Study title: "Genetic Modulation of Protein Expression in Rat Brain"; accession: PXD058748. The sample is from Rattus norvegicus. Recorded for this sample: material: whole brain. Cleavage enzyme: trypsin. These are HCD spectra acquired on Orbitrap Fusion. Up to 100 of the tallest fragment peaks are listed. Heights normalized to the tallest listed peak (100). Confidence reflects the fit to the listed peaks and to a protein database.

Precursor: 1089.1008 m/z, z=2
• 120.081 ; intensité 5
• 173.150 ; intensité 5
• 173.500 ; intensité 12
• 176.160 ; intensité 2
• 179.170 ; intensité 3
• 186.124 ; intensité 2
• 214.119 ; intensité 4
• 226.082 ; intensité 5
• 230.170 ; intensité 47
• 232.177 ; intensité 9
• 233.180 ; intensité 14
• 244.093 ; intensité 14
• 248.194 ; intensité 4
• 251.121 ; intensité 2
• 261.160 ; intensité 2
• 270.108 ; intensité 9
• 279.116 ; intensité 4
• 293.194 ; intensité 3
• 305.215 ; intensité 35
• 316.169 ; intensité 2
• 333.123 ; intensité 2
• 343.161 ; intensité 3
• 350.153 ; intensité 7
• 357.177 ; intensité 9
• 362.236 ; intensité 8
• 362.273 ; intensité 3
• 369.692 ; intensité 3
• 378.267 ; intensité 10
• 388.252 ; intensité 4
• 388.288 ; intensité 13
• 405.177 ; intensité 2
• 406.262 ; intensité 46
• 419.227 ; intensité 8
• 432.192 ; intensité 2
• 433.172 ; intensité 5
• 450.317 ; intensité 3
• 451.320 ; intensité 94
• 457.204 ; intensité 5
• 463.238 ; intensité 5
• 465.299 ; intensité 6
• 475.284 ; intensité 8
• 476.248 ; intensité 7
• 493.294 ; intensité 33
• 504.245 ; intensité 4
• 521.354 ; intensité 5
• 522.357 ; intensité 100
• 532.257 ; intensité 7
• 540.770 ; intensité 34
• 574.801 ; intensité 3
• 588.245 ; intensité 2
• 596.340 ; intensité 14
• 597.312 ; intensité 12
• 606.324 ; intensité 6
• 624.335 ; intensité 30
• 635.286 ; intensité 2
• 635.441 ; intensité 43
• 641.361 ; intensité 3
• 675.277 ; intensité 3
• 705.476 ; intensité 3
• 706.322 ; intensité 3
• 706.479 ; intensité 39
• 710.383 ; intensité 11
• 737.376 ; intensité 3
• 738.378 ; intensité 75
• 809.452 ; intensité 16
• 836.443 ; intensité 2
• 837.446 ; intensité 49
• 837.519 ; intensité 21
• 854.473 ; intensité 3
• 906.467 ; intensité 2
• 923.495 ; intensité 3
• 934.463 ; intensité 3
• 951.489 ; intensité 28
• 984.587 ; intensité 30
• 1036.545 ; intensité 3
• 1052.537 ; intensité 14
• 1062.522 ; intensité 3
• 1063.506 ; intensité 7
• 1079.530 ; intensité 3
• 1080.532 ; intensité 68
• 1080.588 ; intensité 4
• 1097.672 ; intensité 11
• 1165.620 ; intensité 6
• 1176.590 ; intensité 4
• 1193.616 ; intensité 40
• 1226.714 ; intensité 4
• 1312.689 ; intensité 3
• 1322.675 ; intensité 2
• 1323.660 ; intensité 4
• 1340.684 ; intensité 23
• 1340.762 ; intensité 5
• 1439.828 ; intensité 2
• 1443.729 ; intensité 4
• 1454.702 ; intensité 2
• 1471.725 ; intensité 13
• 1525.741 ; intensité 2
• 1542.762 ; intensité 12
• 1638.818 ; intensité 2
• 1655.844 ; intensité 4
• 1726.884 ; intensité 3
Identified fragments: [(451.320, "y1"), (522.357, "y2"), (635.441, "y3"), (706.479, "y4"), (837.519, "y5"), (984.587, "y6"), (1097.672, "y7"), (1226.714, "y8"), (1340.762, "y9"), (1439.828, "y10"), (406.262, "b1"), (493.294, "b2"), (624.335, "b3"), (738.378, "b4"), (837.446, "b5"), (951.489, "b6"), (1080.532, "b7"), (1193.616, "b8"), (1340.684, "b9"), (1471.725, "b10"), (1542.762, "b11"), (1655.844, "b12"), (1726.884, "b13"), (475.284, "b2-H2O"), (606.324, "b3-H2O"), (934.463, "b6-NH3"), (1062.522, "b7-H2O"), (1063.506, "b7-NH3"), (1176.590, "b8-NH3"), (1322.675, "b9-H2O"), (1323.660, "b9-NH3"), (1454.702, "b10-NH3"), (1525.741, "b11-NH3"), (1638.818, "b12-NH3"), (378.267, "a1"), (465.299, "a2"), (596.340, "a3"), (710.383, "a4"), (809.452, "a5"), (923.495, "a6"), (1052.537, "a7"), (1165.620, "a8"), (1312.689, "a9"), (1443.729, "a10"), (1080.588, "precursor-NH3++"), (186.124, "internal NV-CO"), (214.119, "internal NV"), (226.082, "internal NE-H2O"), (244.093, "internal NE"), (251.121, "internal FM-CO"), (261.160, "internal IF"), (279.116, "internal FM"), (316.169, "internal MAI"), (333.123, "internal SMN"), (343.161, "internal VNE"), (350.153, "internal FMA"), (357.177, "internal NEI"), (432.192, "internal SMNV"), (457.204, "internal NVNE"), (463.238, "internal IFMA"), (504.245, "internal NEIF"), (120.081, "F immonium"), (305.215, "intact tag")]
Assignment: [TMTpro]-TSMNVNEIFMAIAK[TMTpro]
Est. probability: 99%
Lower-ranked matches: none in contention
Molecular formula: C84[13C]14H163N19[15N]4O27S2
Calculated mass: 2176.1881 Da
Intensity explained: 80%
Bond coverage: 13 of 13
Precursor neutral mass: 2176.187 Da